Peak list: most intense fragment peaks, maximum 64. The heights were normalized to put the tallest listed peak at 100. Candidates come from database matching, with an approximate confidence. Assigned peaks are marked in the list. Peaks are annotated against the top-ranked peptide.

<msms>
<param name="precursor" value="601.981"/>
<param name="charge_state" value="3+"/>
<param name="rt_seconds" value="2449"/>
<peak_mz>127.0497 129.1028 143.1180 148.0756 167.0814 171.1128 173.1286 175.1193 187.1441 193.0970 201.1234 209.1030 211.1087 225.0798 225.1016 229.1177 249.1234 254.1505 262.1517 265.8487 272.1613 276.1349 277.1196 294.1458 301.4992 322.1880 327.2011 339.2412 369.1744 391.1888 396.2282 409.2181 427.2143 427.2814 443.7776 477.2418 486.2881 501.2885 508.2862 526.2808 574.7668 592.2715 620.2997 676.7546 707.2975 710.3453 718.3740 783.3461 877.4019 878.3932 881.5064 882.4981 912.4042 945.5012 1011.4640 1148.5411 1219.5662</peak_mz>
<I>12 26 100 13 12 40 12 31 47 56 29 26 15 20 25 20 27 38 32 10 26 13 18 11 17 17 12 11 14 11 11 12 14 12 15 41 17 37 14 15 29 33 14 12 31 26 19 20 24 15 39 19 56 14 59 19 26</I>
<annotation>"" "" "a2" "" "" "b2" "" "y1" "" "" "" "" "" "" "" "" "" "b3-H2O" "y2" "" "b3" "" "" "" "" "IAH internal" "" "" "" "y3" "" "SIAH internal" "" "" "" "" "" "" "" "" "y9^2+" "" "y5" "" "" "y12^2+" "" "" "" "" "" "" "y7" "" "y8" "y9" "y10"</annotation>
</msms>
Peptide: GITISIAHVEYQTESR
Confidence: 0.99
Intensity explained: 39%
Backbone bonds with an ion: 11 of 15
Protein's organism: Streptomyces peucetius
Residues whose order the peaks leave open: G1-I2, S5-I6, E10-Y11, Q12-T13

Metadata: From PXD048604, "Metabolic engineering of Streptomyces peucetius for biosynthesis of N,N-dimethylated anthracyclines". Sample: Streptomyces peucetius subsp. caesius. Digestion enzyme: trypsin. Fragmentation by HCD; spectra measured on Q Exactive HF.